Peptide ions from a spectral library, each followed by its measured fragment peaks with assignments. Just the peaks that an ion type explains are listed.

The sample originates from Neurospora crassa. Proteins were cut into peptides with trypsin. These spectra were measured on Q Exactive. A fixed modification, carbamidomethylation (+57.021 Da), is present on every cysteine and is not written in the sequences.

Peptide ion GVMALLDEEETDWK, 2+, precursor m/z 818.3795
104.053 100 imm. M
129.103 84 a2
130.086 19 y1-NH3
147.113 27 y1
157.098 27 b2
157.134 21 internal AL-CO
159.092 59 imm. W
175.090 26 internal MA-CO
185.129 18 internal AL
201.124 17 internal LD-CO
203.085 44 internal MA
229.118 23 internal LD
245.077 26 internal DE
288.138 84 b3
316.167 32 y2-NH3
331.180 20 a4
333.193 87 y2
359.176 44 b4
448.220 20 y3
549.266 26 y4
807.353 14 y6
936.396 18 y7
1051.420 35 y8
1164.505 30 y9
ID confidence: firm

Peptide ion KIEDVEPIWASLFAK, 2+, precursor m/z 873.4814
101.108 6 a1
120.081 32 imm. F
129.103 100 y1-H2O
130.087 13 y1-NH3
147.113 18 y1
159.092 22 imm. W
183.149 11 internal PI-CO
201.124 8 y2-NH3
211.144 7 internal PI
218.151 15 y2
242.187 7 b2
245.078 5 internal ED
344.145 7 internal EDV
353.220 8 b3-H2O
358.163 6 internal IED
365.219 16 y3
371.231 8 b3
397.224 8 internal PIW
468.259 14 internal PIWA
478.304 7 y4
486.258 9 b4
555.293 7 internal PIWAS
565.337 14 y5
636.374 11 y6
714.368 11 b6
822.451 14 y7
924.506 17 b8
1032.591 23 y9
1161.635 7 y10
ID confidence: firm